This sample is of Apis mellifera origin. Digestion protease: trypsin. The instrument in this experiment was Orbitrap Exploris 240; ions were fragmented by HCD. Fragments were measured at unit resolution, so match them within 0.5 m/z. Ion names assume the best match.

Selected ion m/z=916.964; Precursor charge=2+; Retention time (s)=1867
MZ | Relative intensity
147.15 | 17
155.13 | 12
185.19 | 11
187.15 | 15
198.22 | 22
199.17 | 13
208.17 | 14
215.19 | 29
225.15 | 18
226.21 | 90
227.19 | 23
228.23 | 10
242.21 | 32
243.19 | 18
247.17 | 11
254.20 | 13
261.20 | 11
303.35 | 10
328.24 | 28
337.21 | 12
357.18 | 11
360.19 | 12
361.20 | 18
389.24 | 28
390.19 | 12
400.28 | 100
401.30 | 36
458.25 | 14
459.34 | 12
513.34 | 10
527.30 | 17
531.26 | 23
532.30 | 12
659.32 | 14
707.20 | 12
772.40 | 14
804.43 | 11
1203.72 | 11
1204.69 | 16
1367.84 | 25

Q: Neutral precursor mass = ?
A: Neutral mass: 1831.913 Da; formula: (m/z − 1.00728) × 2.

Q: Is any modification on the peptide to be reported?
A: None to report.

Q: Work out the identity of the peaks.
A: 147.15 (y1+) | 303.35 (y3+) | 400.28 (y4+) | 531.26 (y5+) | 659.32 (y6+) | 772.40 (y7+) | 1203.72 (y11+) | 242.21 (b2+) | 513.34 (y5-H2O+) | 225.15 (b2-NH3+) | 401.30 (y4+ iso1)

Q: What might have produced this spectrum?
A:
  LQPQYSQSELQMPGVK [0.99]

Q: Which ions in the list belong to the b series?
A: b2.

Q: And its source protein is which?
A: Hexamerin 70c (Hex70c, A0A8U1C2Y4), residues 437 to 452.